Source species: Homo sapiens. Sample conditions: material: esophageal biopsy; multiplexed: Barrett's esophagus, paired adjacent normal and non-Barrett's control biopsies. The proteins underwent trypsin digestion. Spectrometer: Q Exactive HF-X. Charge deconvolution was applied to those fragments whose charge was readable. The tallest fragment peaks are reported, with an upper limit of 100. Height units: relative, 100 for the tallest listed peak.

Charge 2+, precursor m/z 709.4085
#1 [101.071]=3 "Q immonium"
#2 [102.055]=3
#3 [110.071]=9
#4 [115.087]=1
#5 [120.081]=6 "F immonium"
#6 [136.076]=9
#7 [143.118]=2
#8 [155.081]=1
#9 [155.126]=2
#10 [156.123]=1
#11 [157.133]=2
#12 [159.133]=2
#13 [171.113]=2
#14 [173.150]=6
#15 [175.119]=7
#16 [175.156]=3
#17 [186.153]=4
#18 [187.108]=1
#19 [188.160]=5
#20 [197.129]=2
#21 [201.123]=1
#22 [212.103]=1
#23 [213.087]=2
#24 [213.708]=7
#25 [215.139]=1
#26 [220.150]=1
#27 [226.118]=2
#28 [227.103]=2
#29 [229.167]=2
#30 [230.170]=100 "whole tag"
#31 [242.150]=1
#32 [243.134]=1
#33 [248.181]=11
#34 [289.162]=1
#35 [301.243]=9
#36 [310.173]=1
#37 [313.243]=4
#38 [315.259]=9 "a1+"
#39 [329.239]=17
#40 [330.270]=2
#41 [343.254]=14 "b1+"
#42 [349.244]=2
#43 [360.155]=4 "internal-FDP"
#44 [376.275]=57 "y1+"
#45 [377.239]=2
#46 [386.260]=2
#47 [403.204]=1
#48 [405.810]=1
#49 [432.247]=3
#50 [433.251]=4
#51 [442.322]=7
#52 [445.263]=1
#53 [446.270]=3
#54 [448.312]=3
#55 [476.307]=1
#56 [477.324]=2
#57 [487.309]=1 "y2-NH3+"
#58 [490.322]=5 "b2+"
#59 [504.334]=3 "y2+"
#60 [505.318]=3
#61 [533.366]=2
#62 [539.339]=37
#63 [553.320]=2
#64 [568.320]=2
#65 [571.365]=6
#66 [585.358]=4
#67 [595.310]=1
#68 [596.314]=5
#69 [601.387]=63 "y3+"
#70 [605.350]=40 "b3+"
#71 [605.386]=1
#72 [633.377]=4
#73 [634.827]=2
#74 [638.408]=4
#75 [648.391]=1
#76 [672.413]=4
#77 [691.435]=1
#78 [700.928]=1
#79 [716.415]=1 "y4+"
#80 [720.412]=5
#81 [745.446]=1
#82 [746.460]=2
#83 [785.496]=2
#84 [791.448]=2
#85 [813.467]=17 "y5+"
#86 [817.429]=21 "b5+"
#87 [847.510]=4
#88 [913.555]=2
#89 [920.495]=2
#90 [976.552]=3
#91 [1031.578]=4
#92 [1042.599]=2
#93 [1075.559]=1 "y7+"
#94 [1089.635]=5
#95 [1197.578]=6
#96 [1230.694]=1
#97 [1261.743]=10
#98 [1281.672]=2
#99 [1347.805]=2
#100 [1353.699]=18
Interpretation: (+229.16)-LFDPDPQK(+229.16)
Certainty: 0.99
Alternatives: -
Modified residues: a TMT 6/10/11-plex tag on the N-terminus and a TMT 6/10/11-plex tag on K8; Formula: C60[13C]8H106N12[15N]2O18; Monoisotopic mass: 1416.8019 Da; Explained intensity: 52%; Cleavages seen: 7 of 7; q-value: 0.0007; Protein match: Armadillo repeat-containing protein 8 (ARMC8, Q8IUR7); Neutral mass: 1416.802 Da; Stretches of unproven order: none